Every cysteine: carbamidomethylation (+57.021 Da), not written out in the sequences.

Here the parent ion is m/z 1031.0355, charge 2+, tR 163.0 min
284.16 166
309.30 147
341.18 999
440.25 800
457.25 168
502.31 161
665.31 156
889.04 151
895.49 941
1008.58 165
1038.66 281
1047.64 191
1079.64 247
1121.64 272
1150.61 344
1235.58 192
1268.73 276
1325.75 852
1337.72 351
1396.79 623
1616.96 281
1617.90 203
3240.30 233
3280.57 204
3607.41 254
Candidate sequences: {"VEESGYAGFILPIEVYFK": 0.90}
PTMs: none | Formula: C100H145N19O28 | Precursor error: +2.8 ppm | Explained intensity: 35% | Backbone bonds with an ion: 6 of 17 | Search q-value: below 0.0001 | Order not fixed by the main ion series: V1-Y6, F9-I10, P12-V15, Y16-K18
Ion assignments:
y7 895.49
y11 1325.75
y12 1396.79
y10 1268.73
y3 457.25
y8 1008.58

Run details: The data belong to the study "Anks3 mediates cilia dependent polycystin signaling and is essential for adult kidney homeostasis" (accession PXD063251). organism=Mus musculus. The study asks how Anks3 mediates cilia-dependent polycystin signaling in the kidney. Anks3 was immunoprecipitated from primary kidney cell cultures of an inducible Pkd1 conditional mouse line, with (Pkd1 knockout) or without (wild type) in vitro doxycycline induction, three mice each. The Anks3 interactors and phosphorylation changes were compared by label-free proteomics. The sample: strain: Pkd1 flox/flox; Pax8rtTA; TetOCre; material: primary kidney cell culture; extract: anti-Anks3 immunoprecipitate, 75 kDa gel band. The protease here was trypsin. Data acquired on Q Exactive Plus.